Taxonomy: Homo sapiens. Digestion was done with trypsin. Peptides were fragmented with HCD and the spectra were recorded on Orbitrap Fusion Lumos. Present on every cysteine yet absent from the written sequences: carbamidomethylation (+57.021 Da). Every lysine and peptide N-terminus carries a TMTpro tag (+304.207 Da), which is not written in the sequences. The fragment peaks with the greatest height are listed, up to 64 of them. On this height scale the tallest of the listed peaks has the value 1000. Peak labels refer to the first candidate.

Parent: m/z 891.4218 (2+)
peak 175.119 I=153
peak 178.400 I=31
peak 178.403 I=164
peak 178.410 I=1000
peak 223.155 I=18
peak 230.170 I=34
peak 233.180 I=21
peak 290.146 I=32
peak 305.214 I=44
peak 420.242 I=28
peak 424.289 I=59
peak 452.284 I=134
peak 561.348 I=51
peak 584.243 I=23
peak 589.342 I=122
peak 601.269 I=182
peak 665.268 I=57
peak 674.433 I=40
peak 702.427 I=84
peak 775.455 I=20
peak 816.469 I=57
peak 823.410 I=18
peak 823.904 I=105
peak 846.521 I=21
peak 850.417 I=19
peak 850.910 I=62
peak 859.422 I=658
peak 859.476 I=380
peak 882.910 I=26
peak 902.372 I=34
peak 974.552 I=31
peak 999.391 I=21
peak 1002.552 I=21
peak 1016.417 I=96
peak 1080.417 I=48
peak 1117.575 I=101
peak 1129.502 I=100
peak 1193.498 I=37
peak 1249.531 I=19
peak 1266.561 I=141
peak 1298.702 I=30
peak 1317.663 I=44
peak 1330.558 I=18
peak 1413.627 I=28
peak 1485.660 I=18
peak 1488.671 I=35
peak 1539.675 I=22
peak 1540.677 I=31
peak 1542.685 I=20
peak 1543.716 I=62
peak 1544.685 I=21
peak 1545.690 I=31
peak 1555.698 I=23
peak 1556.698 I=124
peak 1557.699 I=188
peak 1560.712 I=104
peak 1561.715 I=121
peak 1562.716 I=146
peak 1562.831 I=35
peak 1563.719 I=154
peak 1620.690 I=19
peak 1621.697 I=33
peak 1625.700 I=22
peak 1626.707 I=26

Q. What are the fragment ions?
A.
175.119  y1
290.146  y2
665.268  y5
1080.417  y8
1193.498  y9
1330.558  y10
452.284  b1
589.342  b2
702.427  b3
816.469  b4
1002.552  b5
1117.575  b6
601.269  y5-64
902.372  y7-64
1016.417  y8-64
1129.502  y9-64
1266.561  y10-64
1543.716  b10-64
424.289  a1
561.348  a2
674.433  a3
974.552  a5
859.422  parent-64^2+
882.910  parent-17^2+
305.214  whole tag

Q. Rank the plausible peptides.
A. FHINWDNNM(ox)DR
Reliability: firm

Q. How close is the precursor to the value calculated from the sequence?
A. The calculated m/z is 891.4211, so the error is +0.8 ppm.

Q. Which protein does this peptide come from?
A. Histone chaperone ASF1B (ASF1B, Q9NVP2), residues 149 to 159.